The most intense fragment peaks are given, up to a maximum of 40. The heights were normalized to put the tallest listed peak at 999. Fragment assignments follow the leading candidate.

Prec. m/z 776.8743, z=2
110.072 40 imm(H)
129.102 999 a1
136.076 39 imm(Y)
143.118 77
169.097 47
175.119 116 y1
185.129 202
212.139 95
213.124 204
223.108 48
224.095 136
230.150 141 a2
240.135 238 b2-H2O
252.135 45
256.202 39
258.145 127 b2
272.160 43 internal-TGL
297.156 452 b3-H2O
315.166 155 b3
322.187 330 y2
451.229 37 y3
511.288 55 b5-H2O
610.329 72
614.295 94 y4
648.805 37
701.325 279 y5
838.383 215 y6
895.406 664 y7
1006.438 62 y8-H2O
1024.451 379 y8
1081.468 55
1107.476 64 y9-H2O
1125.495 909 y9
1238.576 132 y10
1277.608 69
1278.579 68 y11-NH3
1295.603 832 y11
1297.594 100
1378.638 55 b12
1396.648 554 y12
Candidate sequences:
#1 [Carbamidomethyl]-VTGLTEGHSYEFR: fairly confident
PTMs: carbamidomethylation on the N-terminus
Calculated mass: 1551.7318 Da
Mass error: +1.5 ppm
Share of listed intensity explained: 85%
Bonds covered: 12 of 12
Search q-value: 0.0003
Protein's organism: Mus musculus
Order taken from the database: none

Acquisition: This one is from Mus musculus. Cartilage digested with hyaluronidase and collagenase, sequential 1 M NaCl then guanidine HCl extraction, SDS-PAGE and trypsin digestion; label-free LC-MS/MS on Q Exactive HF with open search for oxidative PTMs. Sample conditions: strain: C57BL/6; material: knee joint cartilage; health: osteoarthritis (anterior cruciate ligament transection). The sample was digested using trypsin. Instrument of acquisition: Q Exactive HF.